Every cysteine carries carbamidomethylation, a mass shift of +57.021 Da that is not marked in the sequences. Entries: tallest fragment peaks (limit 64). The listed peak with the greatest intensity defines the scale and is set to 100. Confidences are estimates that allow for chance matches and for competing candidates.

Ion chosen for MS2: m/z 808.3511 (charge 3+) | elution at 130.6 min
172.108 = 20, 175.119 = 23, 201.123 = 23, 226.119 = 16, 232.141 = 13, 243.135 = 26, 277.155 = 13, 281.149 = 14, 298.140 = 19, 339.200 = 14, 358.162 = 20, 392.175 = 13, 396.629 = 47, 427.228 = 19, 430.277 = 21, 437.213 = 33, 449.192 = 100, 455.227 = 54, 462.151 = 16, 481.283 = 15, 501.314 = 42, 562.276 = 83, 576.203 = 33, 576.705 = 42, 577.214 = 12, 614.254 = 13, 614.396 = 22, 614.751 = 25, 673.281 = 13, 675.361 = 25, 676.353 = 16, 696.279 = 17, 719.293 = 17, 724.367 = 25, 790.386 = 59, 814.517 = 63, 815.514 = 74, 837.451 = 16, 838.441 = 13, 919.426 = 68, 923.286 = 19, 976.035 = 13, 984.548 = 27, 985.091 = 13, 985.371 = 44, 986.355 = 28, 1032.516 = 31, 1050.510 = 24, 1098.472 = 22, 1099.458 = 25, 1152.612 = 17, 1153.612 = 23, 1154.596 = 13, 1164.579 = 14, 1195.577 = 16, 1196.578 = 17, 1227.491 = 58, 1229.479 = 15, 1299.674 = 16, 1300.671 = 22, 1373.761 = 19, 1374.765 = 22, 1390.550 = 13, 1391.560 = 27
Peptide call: GQTEHDEGMLEYLEDIIGCGR at M+1, 0.75; alternatively GQ(+0.98)TEHDEGMLEYLEDIIGCGR, 0.05
Either deamidation, or the instrument picked a heavier isotope.
Observed mass: 2422.031 Da (M+1 peak)
Matched peaks for the first candidate: 175.119 (y1); 232.141 (y2); 358.162 (internal LED); 392.175 (y3); 449.192 (y4); 562.276 (y5); 614.254 (b11^2); 614.751 (b11^2 iso1); 675.361 (y6); 790.386 (y7); 919.426 (y8); 985.371 (b9); 1032.516 (y9); 1195.577 (y10); 1196.578 (y10 iso1); 1227.491 (b11); 1390.550 (b12); 1391.560 (b12 iso1)

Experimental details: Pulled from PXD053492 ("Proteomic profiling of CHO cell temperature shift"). In terms of species, the sample is from Cricetulus griseus. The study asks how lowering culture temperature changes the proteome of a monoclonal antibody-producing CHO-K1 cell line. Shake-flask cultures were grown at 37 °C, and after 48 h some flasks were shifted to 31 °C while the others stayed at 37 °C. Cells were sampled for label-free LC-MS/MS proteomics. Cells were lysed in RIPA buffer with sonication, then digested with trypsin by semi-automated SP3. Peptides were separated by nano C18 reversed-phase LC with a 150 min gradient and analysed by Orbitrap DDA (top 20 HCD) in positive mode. The sample: strain: CHO-K1 (monoclonal antibody producing); material: cells; medium: SFM-II; treatment: temperature shift to 31 °C. The proteins were cleaved with trypsin. Instrument: Orbitrap Eclipse; fragmentation: HCD.